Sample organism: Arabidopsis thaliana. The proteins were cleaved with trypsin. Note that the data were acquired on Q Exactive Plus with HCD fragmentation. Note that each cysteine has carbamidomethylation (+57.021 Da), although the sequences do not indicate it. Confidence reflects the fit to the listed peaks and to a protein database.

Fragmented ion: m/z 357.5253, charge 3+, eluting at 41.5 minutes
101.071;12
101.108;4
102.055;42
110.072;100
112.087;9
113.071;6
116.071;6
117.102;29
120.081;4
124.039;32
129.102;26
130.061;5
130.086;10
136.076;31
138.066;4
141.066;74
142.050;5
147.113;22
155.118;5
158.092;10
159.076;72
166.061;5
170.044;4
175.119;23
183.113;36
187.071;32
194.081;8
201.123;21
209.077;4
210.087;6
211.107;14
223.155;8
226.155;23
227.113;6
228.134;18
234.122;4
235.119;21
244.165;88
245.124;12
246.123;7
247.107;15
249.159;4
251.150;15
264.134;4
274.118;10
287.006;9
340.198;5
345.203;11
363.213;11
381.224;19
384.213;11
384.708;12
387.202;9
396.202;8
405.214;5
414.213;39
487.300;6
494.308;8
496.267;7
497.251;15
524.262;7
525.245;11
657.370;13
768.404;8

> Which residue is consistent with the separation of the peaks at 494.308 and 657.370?
The separation is 163.062, consistent with tyrosine (Y) at residue mass 163.063.

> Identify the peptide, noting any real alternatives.
GEVQYLHPK
P(correct): 0.99

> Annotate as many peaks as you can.
- 110.072: Imm-H
- 244.165: y2
- 159.076: a2
- 102.055: Imm-E
- 414.213: int YLH
- 187.071: b2
- 136.076: Imm-Y
- 129.102: y1-H2O
- 226.155: y2-H2O
- 147.113: y1
- 235.119: int HP
- 381.224: y3
- 228.134: int VQ
- 251.150: int LH
- 657.370: y5
- 384.708: y6-NH3++
- 101.071: Imm-Q
- 363.213: y3-H2O
- 130.086: y1-NH3
- 494.308: y4
- 223.155: int LH-CO
- 768.404: y6-NH3
- 405.214: int QYL
- 101.108: Imm-K

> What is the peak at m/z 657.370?
The peak at m/z 657.370 belongs to y5, i.e. the last 5 residues (YLHPK), charge 1+.

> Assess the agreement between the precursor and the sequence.
m/z calculated: 357.5258. Resulting error: -1.5 ppm.